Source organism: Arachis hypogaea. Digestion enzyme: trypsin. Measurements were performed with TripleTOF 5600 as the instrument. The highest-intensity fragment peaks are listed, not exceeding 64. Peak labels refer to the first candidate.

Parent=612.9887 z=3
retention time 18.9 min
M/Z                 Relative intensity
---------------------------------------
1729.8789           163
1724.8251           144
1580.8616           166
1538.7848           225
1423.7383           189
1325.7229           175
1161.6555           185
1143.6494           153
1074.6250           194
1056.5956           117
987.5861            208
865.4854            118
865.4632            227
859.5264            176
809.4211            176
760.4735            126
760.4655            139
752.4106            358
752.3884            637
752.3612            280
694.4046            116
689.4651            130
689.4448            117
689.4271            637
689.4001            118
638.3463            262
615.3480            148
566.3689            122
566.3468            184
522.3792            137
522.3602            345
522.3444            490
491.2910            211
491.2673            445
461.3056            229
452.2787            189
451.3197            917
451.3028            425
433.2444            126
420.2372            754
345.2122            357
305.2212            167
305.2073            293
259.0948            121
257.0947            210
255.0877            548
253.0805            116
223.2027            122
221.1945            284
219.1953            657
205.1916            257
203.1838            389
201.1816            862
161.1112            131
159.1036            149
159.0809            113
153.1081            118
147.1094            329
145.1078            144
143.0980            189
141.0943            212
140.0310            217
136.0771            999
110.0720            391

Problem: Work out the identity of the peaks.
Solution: 451.3197 -> y1 +K[iTRAQ8plex] | 566.3468 -> y2 +D | 694.4046 -> y3 +Q | 809.4211 -> y4 +D | 420.2372 -> b1 +[iTRAQ8plex]-D | 491.2673 -> b2 +A | 638.3463 -> b3 +F | 752.3884 -> b4 +N | 865.4632 -> b5 +L | 136.0771 -> imm. Y

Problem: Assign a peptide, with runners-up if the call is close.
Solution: [iTRAQ8plex]-DAFNLYDQDK[iTRAQ8plex], probability 0.99

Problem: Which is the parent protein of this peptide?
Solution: EF-hand domain-containing protein (Ahy_B03g062393, A0A444ZU43), residues 102 to 111 (shared; other genes: 1).

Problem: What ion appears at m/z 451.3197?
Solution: m/z 451.3197 is identified as y1, representing the last residue (K), charge 1+.

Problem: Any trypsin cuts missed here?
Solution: None present.

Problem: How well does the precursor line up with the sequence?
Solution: The error is -3.9 ppm, given a calculated m/z of 612.9911.